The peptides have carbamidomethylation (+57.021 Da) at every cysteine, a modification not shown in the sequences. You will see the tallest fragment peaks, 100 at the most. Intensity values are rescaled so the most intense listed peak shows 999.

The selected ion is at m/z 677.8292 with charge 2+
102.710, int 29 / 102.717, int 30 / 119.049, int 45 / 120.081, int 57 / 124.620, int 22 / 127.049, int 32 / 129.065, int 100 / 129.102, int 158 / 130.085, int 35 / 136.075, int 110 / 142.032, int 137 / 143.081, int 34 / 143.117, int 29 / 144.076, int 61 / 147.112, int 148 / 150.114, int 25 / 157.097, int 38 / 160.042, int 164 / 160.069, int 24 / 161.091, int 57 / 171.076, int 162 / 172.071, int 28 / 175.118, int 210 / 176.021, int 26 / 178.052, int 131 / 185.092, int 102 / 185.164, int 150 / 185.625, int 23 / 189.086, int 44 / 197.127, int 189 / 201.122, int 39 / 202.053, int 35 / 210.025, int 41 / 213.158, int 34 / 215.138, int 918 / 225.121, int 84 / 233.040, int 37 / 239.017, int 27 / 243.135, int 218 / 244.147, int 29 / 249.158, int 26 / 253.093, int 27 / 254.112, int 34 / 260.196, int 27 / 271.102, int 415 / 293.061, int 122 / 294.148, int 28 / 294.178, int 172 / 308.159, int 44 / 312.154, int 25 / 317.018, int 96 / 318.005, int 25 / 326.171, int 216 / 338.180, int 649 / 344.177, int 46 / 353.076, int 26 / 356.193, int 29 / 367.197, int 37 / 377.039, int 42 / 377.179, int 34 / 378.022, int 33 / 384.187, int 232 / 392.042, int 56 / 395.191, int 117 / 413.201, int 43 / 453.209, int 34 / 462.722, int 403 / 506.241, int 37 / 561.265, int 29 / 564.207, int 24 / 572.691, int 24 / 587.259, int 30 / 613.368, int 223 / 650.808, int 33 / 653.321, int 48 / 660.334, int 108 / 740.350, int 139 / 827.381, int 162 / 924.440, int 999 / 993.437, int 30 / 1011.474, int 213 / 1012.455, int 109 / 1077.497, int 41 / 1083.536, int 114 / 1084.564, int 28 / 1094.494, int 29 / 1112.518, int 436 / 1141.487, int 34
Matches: {"EITSPSSSIDYR": "near certain"}
Formula: C57H91N15O23 | Theoretical neutral mass: 1353.6412 Da | Error: +1.9 ppm | Cleavages seen: 9 of 11 | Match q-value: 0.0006 | Taxon: Dictyostelium discoideum | Residues whose order the peaks leave open: E1-I2, S8-I9
Explained peaks:
175.118 y1 +R
338.180 y2 +Y
453.209 y3 +D
653.321 y5 +SI
740.350 y6 +S
827.381 y7 +S
924.440 y8 +P
462.722 y8²⁺
1011.474 y9 +S
506.241 y9²⁺
1112.518 y10 +T
243.135 b2 +EI
344.177 b3 +T
1094.494 y10-H2O
225.121 b2-H2O
326.171 b3-H2O
413.201 b4-H2O
215.138 a2
157.097 internal SP-CO
161.091 internal TS-CO
171.076 internal TS-H2O
185.092 internal SP
189.086 internal TS
201.122 internal SI
136.075 Y immonium

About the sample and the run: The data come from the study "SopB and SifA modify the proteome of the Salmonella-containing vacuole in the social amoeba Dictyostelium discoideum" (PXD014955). The study's record names Dictyostelium discoideum and Salmonella enterica subsp. enterica serovar Typhimurium str. 14028S. Cleaved with trypsin. How were the spectra acquired? On Q Exactive, using HCD.